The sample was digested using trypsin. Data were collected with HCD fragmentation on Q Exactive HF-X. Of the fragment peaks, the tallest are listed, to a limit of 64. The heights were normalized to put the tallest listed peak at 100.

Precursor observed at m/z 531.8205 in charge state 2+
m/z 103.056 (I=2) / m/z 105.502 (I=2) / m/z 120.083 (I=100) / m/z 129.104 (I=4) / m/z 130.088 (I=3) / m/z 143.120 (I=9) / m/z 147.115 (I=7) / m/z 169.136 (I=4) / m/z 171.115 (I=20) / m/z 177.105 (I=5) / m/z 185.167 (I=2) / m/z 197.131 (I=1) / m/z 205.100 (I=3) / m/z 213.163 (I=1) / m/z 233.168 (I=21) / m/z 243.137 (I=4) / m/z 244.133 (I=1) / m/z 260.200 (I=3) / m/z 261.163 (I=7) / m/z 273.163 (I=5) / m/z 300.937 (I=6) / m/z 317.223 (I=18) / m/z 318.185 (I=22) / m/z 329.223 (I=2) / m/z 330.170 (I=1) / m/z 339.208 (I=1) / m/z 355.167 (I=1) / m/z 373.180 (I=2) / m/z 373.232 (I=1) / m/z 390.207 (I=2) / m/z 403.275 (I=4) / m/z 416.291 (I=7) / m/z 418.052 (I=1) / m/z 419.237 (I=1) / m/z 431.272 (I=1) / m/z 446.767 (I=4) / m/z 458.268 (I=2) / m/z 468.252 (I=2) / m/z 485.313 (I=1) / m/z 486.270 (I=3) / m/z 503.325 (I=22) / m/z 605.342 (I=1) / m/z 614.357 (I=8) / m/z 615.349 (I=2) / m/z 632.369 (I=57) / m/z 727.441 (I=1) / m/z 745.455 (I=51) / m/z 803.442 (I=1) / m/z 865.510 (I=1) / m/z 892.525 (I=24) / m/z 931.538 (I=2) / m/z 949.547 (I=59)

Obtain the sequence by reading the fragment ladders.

Since the precursor at m/z 531.8205 has charge 2+, its neutral mass is 1061.626 Da.

y ladder, starting at 19.018 for water plus a proton, read from the C-terminus:
y1 147.115: +128.097 = K
y2 260.200: +113.085 = L/I
y3 317.223: +57.023 = G
y4 416.291: +99.068 = V
y5 503.325: +87.034 = S
y6 632.369: +129.044 = E
y7 745.455: +113.086 = L/I
y8 892.525: +147.070 = F
y9 949.547: +57.022 = G
Between the last y ion and the whole peptide (MH+): 113.09 = L/I

Reading from the N-terminal end, the b series starts at a proton (1.007):
b2 171.115: +170.108 = a gap consistent with A + V, or G + L/I
b3 318.185: +147.070 = F
b4 431.272: +113.087 = L/I
b? 803.442: +372.170 = a gap consistent with W + W
Mass difference, last b ion to MH+ minus H2O: 241.18 = a gap consistent with K + L/I

Matched to LGFLESVGLK, 1061.612 Da calc. Note that the steps do not separate L from I.

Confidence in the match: 0.99
Peak labels:
y1	147.115
y2	260.200
y3	317.223
y4	416.291
y5	503.325
y6	632.369
y7	745.455
y7^2	373.232
y8	892.525
y8^2	446.767
y9	949.547
b2	171.115
b3	318.185
b4	431.272
b8	803.442
y1-18	129.104
y1-17	130.088
y5-18	485.313
y6-18	614.357
y6-17	615.349
y7-18	727.441
y9-18	931.538
a2	143.120
a4	403.275
int. GF-28	177.105
int. GF	205.100
int. FL-28	233.168
int. LE	243.137
int. SVG	244.133
int. FL	261.163
int. LES	330.170
int. FLE	390.207
immonium F	120.083